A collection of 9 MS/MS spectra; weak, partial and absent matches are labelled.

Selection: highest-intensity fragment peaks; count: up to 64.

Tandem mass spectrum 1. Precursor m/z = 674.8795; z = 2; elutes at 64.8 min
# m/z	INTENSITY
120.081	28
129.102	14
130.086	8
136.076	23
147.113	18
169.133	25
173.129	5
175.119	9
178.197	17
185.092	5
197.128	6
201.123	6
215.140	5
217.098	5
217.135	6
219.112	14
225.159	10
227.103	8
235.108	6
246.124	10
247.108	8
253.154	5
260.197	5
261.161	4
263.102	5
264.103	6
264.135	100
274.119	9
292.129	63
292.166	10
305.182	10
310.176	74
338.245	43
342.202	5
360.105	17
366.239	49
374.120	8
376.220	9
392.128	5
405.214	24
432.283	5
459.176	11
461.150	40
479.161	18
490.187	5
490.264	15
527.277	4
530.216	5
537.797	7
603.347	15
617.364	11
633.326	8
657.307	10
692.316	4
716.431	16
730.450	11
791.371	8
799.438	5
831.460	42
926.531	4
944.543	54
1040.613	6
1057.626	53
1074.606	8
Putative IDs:
1) [+57.0215]-SFLLDLLNATGK (low)
Peak assignments: [(120.081, "imm. F"), (129.102, "y1-H2O"), (130.086, "y1-NH3"), (147.113, "y1"), (261.161, "internal-FL"), (264.135, "a2"), (274.119, "b2-H2O"), (292.129, "b2"), (305.182, "y3"), (342.202, "internal-LLD"), (376.220, "y4"), (405.214, "b3"), (490.264, "y5"), (603.347, "y6"), (633.326, "b5"), (716.431, "y7"), (831.460, "y8"), (926.531, "y9-H2O"), (944.543, "y9"), (1057.626, "y10")]

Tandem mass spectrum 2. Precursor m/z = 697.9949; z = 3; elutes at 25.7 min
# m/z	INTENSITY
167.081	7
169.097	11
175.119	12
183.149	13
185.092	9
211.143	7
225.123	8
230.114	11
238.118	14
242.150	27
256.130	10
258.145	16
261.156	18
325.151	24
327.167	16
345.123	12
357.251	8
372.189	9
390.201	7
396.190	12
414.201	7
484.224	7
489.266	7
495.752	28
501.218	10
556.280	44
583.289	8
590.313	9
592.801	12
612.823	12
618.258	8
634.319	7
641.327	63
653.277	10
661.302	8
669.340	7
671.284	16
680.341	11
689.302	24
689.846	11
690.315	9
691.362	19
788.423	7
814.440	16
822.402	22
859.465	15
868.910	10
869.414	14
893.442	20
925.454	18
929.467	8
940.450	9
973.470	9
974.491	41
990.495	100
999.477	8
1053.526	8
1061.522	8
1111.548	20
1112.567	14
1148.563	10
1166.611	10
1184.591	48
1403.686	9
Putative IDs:
1) STC[+71.0371]PSAAPSASAPAMTTVENK (medium)
Peak assignments: [(230.114, "internal-SAA"), (238.118, "internal-PSA-H2O"), (256.130, "internal-PSA"), (261.156, "y2"), (327.167, "internal-PSAA"), (345.123, "b3-H2O"), (372.189, "y3-H2O"), (390.201, "y3"), (414.201, "internal-PSASA"), (489.266, "y4"), (495.752, "y9(2+)"), (590.313, "y5"), (618.258, "b6"), (661.302, "a7"), (671.284, "b7-H2O"), (689.302, "b7"), (691.362, "y6"), (822.402, "y7"), (893.442, "y8"), (973.470, "y9-NH3"), (990.495, "y9"), (1061.522, "y10"), (1148.563, "y11"), (1403.686, "y14")]

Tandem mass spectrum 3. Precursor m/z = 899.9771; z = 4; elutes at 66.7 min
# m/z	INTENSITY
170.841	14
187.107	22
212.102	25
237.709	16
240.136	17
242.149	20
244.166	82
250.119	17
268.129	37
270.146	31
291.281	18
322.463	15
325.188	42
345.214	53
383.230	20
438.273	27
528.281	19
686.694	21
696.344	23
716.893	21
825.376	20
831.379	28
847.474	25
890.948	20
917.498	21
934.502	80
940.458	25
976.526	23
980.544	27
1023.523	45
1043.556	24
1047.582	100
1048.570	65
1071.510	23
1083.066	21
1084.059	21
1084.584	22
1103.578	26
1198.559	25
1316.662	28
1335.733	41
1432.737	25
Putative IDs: none found

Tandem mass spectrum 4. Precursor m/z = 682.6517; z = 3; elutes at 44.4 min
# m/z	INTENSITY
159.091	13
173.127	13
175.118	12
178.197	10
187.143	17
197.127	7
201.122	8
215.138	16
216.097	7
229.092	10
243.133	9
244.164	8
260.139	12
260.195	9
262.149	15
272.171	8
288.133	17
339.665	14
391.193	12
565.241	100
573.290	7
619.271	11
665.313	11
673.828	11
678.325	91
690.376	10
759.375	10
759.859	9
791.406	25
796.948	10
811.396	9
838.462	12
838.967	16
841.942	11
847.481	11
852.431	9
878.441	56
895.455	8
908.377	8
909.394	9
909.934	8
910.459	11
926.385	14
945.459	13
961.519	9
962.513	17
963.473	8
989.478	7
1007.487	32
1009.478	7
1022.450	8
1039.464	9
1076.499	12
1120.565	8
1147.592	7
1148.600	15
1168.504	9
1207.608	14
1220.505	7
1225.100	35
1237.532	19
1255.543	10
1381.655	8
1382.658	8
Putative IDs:
1) NNDALHMSLE[+57.0215]SLIC[+57.0215]ESR (very low)
2) NNDALHM[+57.0215]SLESLIC[+57.0215]ESR (very low)
The site of the modification is ambiguous.
Peak assignments, assuming the first: [(175.118, "y1"), (229.092, "b2"), (262.149, "y2"), (391.193, "y3"), (573.290, "y9-H2O(2+)"), (665.313, "b6"), (759.375, "y6-H2O"), (759.859, "y12(2+)"), (1381.655, "y11"), (1382.658, "b12")]

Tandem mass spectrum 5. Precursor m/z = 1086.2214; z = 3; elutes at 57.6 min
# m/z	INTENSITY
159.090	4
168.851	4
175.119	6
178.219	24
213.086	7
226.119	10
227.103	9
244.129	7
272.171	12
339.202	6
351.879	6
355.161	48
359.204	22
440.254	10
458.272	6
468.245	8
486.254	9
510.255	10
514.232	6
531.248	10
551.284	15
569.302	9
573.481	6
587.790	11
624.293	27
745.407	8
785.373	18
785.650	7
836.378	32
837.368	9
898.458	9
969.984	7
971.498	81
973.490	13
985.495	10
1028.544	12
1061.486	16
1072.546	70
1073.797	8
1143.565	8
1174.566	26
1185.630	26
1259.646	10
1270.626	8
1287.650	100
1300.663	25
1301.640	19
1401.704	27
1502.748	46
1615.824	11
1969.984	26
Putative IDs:
1) MQHLNPDPQLIPEQITTDITPEC[+71.0371]LVSPR (medium)
Peak assignments: [(175.119, "y1"), (213.086, "internal-PD"), (226.119, "internal-PQ"), (227.103, "internal-PE"), (272.171, "y2"), (339.202, "internal-PQL"), (355.161, "internal-PEQ"), (359.204, "y3"), (440.254, "y4-H2O"), (458.272, "y4"), (468.245, "internal-IPEQ"), (486.254, "y8(2+)"), (510.255, "b4"), (514.232, "internal-PEC[+71.0371]L"), (531.248, "b9(2+)"), (551.284, "internal-PDPQL"), (587.790, "b10(2+)"), (624.293, "b5"), (745.407, "y6"), (836.378, "b7"), (969.984, "b17-H2O(2+)"), (971.498, "y8"), (985.495, "y17(2+)"), (1061.486, "b9"), (1072.546, "y9"), (1143.565, "b20(2+)"), (1174.566, "b10"), (1185.630, "y10"), (1259.646, "y22-H2O(2+)"), (1270.626, "b11-NH3"), (1287.650, "b11"), (1300.663, "y11"), (1401.704, "y12"), (1502.748, "y13"), (1615.824, "y14"), (1969.984, "y17")]

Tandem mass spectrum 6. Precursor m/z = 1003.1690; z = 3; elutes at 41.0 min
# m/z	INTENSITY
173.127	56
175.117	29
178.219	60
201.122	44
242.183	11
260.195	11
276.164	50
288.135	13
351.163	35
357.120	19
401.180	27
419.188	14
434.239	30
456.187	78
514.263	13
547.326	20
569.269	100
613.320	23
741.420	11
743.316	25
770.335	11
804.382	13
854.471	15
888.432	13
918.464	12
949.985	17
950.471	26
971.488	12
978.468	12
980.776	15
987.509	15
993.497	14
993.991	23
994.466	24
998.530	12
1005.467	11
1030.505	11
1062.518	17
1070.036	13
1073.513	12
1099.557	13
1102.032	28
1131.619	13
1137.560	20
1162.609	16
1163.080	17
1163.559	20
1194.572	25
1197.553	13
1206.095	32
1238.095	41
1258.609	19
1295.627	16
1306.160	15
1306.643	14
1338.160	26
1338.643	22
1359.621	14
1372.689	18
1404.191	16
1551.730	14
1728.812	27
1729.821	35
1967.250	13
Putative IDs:
1) SLMSISNAGSGLLSHSSTLTGSPIM[+15.9949]EEKR via the M+1 peak (fairly high)
Peak assignments: [(173.127, "a2"), (175.117, "y1"), (201.122, "b2"), (401.180, "b4-H2O"), (419.188, "b4"), (514.263, "b5-H2O"), (804.382, "b8"), (854.471, "y7-CH4SO"), (888.432, "y16(2+)"), (918.464, "y7"), (1005.467, "b11"), (1062.518, "y9"), (1099.557, "y10-CH4SO"), (1102.032, "y21(2+)"), (1137.560, "y22(2+)"), (1163.559, "y10"), (1194.572, "y23(2+)"), (1206.095, "y24-CH4SO(2+)"), (1238.095, "y24(2+)"), (1306.160, "y26-CH4SO(2+)"), (1338.160, "y26(2+)"), (1551.730, "y14")]

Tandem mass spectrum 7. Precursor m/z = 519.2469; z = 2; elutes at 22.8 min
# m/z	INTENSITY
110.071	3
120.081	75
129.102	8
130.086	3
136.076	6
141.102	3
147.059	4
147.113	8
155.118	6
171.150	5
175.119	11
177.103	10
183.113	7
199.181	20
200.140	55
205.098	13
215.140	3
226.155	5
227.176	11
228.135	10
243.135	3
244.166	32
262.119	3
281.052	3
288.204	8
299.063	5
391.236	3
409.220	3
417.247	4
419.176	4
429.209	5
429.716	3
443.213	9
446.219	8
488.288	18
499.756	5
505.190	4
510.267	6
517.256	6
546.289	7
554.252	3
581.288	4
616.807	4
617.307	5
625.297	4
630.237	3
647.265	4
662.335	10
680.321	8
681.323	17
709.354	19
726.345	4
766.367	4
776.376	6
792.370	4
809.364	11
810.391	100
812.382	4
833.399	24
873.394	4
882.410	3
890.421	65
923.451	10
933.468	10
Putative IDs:
1) FGGNC[+71.0371]PFPK (fairly high)
Peak assignments: [(120.081, "imm. F"), (129.102, "y1-H2O"), (130.086, "y1-NH3"), (147.113, "y1"), (177.103, "a2"), (205.098, "b2"), (226.155, "y2-H2O"), (244.166, "y2"), (262.119, "b3"), (391.236, "y3"), (419.176, "internal-C[+71.0371]PF"), (488.288, "y4"), (630.237, "b6-NH3"), (647.265, "b6"), (662.335, "y5"), (776.376, "y6"), (833.399, "y7"), (873.394, "y8-NH3"), (890.421, "y8")]

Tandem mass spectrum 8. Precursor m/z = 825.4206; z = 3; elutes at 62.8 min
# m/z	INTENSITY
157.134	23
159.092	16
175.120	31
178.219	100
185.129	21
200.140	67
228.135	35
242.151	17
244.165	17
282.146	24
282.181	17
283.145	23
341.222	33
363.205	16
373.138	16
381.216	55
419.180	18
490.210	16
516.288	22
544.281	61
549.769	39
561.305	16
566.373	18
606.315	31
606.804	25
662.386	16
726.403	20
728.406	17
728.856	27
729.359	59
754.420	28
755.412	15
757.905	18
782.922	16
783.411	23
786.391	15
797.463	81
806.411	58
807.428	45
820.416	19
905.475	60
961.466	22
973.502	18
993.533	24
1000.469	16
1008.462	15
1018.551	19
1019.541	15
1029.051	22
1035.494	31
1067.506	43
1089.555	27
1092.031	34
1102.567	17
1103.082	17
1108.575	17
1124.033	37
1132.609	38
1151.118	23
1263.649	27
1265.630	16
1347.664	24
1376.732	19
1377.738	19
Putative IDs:
1) [+43.0058]-MPFAWTAIHLMNIVSSAGSLER (fairly high)
Peak assignments: [(159.092, "imm. W"), (175.120, "y1"), (419.180, "b3"), (490.210, "b4"), (544.281, "y5-NH3"), (549.769, "b9(2+)"), (561.305, "y5"), (606.315, "b10(2+)"), (728.856, "b12(2+)"), (806.411, "y8"), (905.475, "y9"), (961.466, "b8"), (1018.551, "y10"), (1019.541, "y19-H2O(2+)"), (1132.609, "y11"), (1263.649, "y12"), (1376.732, "y13"), (1377.738, "y13+i")]

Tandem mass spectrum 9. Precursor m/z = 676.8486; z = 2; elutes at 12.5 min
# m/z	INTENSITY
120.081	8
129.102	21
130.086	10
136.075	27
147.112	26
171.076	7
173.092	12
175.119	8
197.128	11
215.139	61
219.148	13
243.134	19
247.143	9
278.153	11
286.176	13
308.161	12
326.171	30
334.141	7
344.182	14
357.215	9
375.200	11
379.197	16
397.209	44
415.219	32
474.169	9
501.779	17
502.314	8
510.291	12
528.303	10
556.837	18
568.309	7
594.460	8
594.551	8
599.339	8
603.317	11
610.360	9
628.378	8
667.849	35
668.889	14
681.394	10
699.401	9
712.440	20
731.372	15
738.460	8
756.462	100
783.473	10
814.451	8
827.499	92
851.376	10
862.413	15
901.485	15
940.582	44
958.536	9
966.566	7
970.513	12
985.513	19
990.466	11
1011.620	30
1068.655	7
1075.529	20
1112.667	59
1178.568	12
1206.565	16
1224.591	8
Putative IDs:
1) VFVRPTNSC[+71.0371]MK (medium)
Peak assignments: [(120.081, "imm. F"), (129.102, "y1-H2O"), (130.086, "y1-NH3"), (147.112, "y1"), (219.148, "a2"), (247.143, "b2"), (278.153, "y2"), (502.314, "b4"), (814.451, "b7"), (851.376, "y7"), (901.485, "b8"), (1075.529, "b9"), (1178.568, "a10"), (1206.565, "b10")]

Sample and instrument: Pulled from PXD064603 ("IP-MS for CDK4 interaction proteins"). Species of origin: Homo sapiens. Sample conditions: strain: HEK-293T; material: cells; genotype: Flag-CDK4 overexpression; treatment: anti-Flag immunoprecipitation; time: 48 h after transfection; extract: Flag M2-agarose pull-down, SDS-PAGE. The digestion used trypsin. Peptides were fragmented with HCD and the spectra were recorded on Orbitrap Fusion Lumos.